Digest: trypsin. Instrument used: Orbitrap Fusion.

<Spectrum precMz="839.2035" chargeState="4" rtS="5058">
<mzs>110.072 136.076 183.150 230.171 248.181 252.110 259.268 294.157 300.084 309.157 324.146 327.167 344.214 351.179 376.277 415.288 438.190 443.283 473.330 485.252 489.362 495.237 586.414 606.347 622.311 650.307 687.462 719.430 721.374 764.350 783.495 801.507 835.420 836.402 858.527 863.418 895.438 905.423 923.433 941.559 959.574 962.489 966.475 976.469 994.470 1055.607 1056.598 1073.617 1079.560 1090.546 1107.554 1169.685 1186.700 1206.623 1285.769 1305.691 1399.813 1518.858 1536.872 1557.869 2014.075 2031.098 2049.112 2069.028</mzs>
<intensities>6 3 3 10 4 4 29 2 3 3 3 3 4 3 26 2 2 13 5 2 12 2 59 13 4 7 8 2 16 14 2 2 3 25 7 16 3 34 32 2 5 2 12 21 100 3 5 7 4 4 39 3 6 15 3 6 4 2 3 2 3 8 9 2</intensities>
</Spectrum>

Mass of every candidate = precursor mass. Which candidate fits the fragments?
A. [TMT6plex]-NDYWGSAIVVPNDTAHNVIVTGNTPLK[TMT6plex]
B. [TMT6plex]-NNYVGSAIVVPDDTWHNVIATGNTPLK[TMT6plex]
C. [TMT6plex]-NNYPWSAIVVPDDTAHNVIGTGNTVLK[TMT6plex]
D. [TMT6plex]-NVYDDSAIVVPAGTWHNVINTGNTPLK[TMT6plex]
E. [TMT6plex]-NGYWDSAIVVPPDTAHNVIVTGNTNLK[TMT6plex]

Choice D ([TMT6plex]-NVYDDSAIVVPAGTWHNVINTGNTPLK[TMT6plex]). Matches among the b and y ions: 9 for A, 8 for B, 3 for C, 24 for D and 3 for E.

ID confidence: very strong
Peak labels:
- Imm-H, 110.072
- Imm-Y, 136.076
- tag ion, 230.171
- int(HN), 252.110
- int(WH), 324.146
- int(PAGT), 327.167
- b1, 344.214
- int(HNV), 351.179
- y1, 376.277
- a2, 415.288
- int(WHN), 438.190
- b2, 443.283
- y2, 489.362
- y3, 586.414
- b3, 606.347
- int(PAGTWH), 650.307
- y4, 687.462
- b4, 721.374
- y5-H2O, 783.495
- y5, 801.507
- b5, 836.402
- y6, 858.527
- a6, 895.438
- b6-H2O, 905.423
- b6, 923.433
- y7-H2O, 941.559
- y7, 959.574
- a7, 966.475
- b7-H2O, 976.469
- b7, 994.470
- y8-H2O, 1055.607
- y8-NH3, 1056.598
- y8, 1073.617
- a8, 1079.560
- b8, 1107.554
- y9-NH3, 1169.685
- y9, 1186.700
- b9, 1206.623
- y10, 1285.769
- b10, 1305.691
- y11, 1399.813
- y12-H2O, 1518.858
- y12, 1536.872
- y17-H2O, 2031.098
- y17, 2049.112
- b17, 2069.028